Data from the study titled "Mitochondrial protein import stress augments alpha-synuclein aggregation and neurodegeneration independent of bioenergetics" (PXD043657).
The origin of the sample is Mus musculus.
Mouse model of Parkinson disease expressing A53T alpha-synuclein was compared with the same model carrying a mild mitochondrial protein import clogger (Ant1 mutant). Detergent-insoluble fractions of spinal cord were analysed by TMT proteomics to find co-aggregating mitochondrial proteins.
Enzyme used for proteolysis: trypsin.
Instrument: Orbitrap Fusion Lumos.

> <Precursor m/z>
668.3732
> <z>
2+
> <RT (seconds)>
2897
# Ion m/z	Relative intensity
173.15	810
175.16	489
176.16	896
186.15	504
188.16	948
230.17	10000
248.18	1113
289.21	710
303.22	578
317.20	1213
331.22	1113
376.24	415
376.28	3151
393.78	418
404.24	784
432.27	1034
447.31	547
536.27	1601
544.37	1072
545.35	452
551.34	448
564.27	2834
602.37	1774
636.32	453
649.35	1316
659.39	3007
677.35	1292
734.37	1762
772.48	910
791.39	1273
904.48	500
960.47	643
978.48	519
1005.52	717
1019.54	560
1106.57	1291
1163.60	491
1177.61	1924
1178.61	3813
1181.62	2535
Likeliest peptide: (+229.16)-SSC(+57.02)LGPEK(+229.16)
Estimated probability: 0.99
Also possible: nothing close
Mods: a TMT 6/10/11-plex tag on the N-terminus, carbamidomethylation on C3 and a TMT 6/10/11-plex tag on K8; Formula: C51[13C]8H100N12[15N]2O18S; Monoisotopic mass: 1334.7270 Da; Precursor mass error: +3.6 ppm; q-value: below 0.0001
Fragment ions: 230.17 (whole tag) | 376.28 (y1+) | 659.39 (y4+) | 564.27 (b3+) | 602.37 (y3+) | 734.37 (b5+) | 536.27 (a3+) | 649.35 (a4+) | 677.35 (b4+) | 317.20 (b1+) | 772.48 (y5+) | 404.24 (b2+) | 289.21 (a1+) | 960.47 (b7+) | 1019.54 (y7+) | 376.24 (a2+)